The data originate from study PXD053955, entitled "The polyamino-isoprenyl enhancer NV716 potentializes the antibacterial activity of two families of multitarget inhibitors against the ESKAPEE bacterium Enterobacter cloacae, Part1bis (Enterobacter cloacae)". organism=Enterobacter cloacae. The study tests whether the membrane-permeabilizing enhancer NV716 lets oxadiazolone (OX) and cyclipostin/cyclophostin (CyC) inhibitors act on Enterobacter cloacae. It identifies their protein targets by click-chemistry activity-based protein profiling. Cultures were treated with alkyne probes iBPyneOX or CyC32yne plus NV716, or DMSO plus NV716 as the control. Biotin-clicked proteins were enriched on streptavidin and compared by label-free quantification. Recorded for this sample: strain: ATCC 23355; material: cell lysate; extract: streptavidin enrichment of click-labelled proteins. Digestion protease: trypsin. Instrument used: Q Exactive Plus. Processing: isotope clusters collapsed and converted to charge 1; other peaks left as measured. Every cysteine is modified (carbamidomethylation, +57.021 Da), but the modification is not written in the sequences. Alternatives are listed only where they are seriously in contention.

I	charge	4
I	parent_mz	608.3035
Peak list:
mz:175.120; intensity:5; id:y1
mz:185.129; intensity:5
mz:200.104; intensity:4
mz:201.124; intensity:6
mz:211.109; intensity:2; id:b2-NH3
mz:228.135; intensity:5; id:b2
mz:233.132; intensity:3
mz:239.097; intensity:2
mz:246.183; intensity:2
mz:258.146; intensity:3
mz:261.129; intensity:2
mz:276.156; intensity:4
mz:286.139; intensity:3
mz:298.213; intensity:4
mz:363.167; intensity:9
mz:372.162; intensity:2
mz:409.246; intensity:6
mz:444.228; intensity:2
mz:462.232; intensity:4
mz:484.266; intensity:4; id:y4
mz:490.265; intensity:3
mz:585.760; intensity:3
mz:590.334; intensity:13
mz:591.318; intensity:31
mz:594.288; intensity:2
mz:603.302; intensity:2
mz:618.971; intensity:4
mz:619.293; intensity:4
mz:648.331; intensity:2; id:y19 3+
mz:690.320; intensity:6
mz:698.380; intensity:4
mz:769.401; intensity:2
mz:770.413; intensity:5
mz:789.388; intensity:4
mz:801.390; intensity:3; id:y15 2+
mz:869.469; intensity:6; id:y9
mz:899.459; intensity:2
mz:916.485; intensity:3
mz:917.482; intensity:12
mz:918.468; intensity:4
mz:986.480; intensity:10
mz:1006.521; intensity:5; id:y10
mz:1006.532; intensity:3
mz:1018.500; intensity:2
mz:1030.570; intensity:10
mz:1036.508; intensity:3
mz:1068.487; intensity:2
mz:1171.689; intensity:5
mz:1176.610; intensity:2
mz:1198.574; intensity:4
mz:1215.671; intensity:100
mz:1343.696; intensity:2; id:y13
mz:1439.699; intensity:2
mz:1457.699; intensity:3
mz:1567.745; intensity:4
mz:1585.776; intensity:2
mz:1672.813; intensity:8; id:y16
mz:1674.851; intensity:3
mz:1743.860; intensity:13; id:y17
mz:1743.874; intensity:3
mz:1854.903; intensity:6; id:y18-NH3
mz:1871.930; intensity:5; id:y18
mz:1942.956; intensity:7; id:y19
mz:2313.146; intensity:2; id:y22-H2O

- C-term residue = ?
  R, that is, arginine.

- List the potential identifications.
  - VQM(+15.99)LAQAAEEHSLHGGTGIAHTR | 99%

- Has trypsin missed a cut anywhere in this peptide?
  Count: 0.

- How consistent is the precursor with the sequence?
  The theoretical m/z is 608.3040, which gives an error of -0.9 ppm.

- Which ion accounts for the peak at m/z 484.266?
  What appears at m/z 484.266 is y4, namely the last 4 residues (AHTR), charge 1+.